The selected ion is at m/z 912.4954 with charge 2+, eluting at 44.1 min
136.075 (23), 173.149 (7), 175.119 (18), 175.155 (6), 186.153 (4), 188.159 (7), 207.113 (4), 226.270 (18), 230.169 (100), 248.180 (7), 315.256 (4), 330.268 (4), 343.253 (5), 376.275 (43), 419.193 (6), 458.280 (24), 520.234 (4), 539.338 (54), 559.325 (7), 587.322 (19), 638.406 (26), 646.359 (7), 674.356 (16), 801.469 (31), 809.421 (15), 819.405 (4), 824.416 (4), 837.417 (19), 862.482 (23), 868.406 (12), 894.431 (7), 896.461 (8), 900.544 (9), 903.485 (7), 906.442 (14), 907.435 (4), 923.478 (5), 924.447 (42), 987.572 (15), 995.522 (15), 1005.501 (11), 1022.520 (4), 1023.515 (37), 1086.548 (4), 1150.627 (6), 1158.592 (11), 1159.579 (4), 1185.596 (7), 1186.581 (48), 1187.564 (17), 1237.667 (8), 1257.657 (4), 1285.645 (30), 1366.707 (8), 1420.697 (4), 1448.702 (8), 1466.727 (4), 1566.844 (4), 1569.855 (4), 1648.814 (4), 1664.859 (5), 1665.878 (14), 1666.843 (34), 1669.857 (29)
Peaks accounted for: 376.275 [y1] | 539.338 [y2] | 638.406 [y3] | 801.469 [y4] | 900.544 [y5] | 987.572 [y6] | 1150.627 [y7] | 1237.667 [y8] | 1366.707 [y9] | 458.280 [b1] | 587.322 [b2] | 674.356 [b3] | 837.417 [b4] | 924.447 [b5] | 1023.515 [b6] | 1186.581 [b7] | 1285.645 [b8] | 1448.702 [b9] | 819.405 [b4-H2O] | 906.442 [b5-H2O] | 1005.501 [b6-H2O] | 559.325 [a2] | 646.359 [a3] | 809.421 [a4] | 995.522 [a6] | 1158.592 [a7] | 1257.657 [a8] | 903.485 [parent-H2O²⁺] | 136.075 [Imm-Y] | 230.169 [cleaved tag]
Likeliest peptide: (+229.16)-K(+100.02)ESYSVYVYK(+229.16) - strong
Modifications: a TMT 6/10/11-plex tag on the N-terminus, succinylation on K1 and a TMT 6/10/11-plex tag on K10 | Error: +0.2 ppm | Explained intensity: 69% | Bonds covered: 9 of 9 | Observed mass: 1822.976 Da | Residues whose order the peaks leave open: none

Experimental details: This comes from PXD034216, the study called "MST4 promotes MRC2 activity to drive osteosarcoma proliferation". Taxon: Homo sapiens. The sample: strain: SaOS-2; material: osteosarcoma cells; tmt mix: MST4 overexpression and empty vector control, three replicates each. enzyme=trypsin. The spectra come from Orbitrap Fusion, and fragmentation was by HCD.